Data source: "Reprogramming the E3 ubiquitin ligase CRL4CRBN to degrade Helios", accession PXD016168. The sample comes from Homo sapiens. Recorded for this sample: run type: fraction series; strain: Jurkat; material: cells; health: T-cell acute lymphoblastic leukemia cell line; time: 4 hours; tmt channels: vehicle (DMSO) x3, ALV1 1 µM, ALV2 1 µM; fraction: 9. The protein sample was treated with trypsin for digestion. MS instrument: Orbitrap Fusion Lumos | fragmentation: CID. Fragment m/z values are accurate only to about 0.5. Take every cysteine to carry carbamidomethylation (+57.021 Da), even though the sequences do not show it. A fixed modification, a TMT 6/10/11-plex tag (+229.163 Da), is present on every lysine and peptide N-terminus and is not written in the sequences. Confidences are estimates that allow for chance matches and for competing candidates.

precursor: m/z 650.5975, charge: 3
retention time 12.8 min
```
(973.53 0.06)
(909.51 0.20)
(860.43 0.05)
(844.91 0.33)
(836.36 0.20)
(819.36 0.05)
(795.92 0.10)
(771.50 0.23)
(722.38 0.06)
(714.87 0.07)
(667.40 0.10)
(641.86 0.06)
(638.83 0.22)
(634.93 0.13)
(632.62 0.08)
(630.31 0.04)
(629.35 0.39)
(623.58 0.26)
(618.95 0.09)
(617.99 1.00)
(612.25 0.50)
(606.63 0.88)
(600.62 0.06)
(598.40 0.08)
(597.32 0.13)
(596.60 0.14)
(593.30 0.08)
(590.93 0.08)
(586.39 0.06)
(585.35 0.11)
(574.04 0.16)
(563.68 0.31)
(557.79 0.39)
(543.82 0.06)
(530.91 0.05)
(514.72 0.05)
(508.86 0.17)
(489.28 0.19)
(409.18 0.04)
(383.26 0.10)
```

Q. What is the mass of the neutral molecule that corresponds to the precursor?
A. The value is 1948.771 Da, the product of (m/z − 1.00728) and 3.

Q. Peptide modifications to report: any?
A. Yes, it is modified: phosphorylation on S5 and oxidation on M13.

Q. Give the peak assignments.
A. [(409.18, "y3"), (489.28, "b7++"), (508.86, "b8-H3PO4++"), (557.79, "b8++"), (563.68, "b13+++"), (593.30, "y10++"), (597.32, "b9-H2O++"), (606.63, "b9++ or b14+++"), (617.99, "precursor-H3PO4+++"), (634.93, "b10++"), (667.40, "b5-H3PO4"), (714.87, "b11++"), (771.50, "b12++"), (795.92, "b13-H3PO4++"), (819.36, "y7-NH3"), (836.36, "y7"), (844.91, "b13++"), (860.43, "b14-H3PO4++"), (909.51, "b14++"), (973.53, "y8")]

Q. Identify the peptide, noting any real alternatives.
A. GSSHS[+79.9663]PDHPGCLM[+15.9949]EN
Chance of being right: 85%
Competing matches: GSS[+79.9663]HSPDHPGCLM[+15.9949]EN [5%]; GS[+79.9663]SHSPDHPGCLM[+15.9949]EN [5%]
Positional isomers that this scan does not fully resolve.

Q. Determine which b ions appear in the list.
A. b7, b8, b10, b11, b12, b13 and b14.

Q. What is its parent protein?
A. Snurportin-1 (SNUPN, O95149), residues 346 to 360.

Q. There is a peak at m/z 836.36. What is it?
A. m/z 836.36 represents y7, namely the last 7 residues (PGCLMEN), charge 1+.

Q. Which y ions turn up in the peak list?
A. y3, y7, y8 and y10.